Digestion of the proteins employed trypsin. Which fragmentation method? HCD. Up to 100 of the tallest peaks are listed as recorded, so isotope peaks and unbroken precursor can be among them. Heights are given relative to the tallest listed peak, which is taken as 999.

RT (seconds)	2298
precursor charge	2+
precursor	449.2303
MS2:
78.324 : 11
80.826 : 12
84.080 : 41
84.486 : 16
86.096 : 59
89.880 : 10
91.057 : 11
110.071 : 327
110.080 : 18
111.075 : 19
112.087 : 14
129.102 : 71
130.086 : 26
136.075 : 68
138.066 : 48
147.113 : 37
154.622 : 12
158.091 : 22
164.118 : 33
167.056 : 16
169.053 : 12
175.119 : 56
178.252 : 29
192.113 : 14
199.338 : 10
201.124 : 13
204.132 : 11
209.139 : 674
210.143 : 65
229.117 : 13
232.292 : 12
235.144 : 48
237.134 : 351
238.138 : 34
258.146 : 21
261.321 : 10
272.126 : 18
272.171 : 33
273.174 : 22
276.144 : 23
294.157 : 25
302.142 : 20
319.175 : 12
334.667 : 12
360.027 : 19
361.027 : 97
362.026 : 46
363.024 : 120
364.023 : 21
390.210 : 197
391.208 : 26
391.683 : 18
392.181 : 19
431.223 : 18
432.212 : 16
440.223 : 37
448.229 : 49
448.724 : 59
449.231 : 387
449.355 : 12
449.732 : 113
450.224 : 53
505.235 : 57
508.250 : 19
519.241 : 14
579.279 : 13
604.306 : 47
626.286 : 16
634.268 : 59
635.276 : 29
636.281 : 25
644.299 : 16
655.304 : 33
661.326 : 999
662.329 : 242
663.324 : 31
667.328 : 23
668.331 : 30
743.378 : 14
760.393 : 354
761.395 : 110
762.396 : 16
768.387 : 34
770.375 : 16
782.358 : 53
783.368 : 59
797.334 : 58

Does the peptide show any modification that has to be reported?
The answer is no.

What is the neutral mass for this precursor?
Take the m/z, subtract 1.00728, multiply what remains by 2, and you get 896.446 Da.

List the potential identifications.
HVGVDASGR
Match probability: 0.99

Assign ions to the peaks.
110.071 → imm H
111.075 → imm H isotope
112.087 → imm R-NH3
158.091 → y1-NH3
175.119 → y1
209.139 → a2
210.143 → a2 isotope
237.134 → b2
238.138 → b2 isotope
272.126 → int. GVD
276.144 → b3-H2O
294.157 → b3
302.142 → y3-NH3
319.175 → y3
390.210 → y4
440.223 → prec-H2O²⁺
449.231 → prec²⁺
449.732 → prec²⁺ isotope
505.235 → y5
508.250 → b5
604.306 → y6
644.299 → y7-NH3
661.326 → y7
662.329 → y7 isotope
743.378 → y8-NH3
760.393 → y8
761.395 → y8 isotope
762.396 → y8 2nd isotope

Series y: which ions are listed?
y1, y3, y4, y5, y6, y7 and y8.